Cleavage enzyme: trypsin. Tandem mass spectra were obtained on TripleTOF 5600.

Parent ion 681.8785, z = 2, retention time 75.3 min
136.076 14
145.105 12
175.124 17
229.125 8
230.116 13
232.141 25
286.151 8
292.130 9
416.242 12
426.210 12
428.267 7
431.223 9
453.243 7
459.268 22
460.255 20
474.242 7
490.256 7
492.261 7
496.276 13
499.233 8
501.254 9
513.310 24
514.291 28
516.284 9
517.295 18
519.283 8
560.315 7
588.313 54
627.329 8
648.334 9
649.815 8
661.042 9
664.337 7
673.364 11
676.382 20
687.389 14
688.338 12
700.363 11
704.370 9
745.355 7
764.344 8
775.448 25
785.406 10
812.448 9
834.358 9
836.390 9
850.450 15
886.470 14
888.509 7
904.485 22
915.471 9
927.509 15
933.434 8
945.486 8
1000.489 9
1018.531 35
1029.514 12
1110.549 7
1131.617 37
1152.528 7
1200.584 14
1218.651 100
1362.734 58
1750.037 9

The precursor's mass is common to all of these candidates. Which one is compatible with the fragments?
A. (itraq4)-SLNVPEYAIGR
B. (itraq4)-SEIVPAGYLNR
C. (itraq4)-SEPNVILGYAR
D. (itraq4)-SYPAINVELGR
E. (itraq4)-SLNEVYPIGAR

Result: E, (itraq4)-SLNEVYPIGAR.

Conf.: 0.99
Assigned peaks: {"immonium Y": 136.076, "y2-NH3": 229.125, "b1": 232.141, "y3-NH3": 286.151, "b3": 459.268, "y9-NH3++": 501.254, "y5": 513.310, "a4": 560.315, "b4": 588.313, "parent-NH3++": 673.364, "y6": 676.382, "b5": 687.389, "y7": 775.448, "b6": 850.450, "y8-H2O": 886.470, "y8": 904.485, "y9": 1018.531, "y10": 1131.617}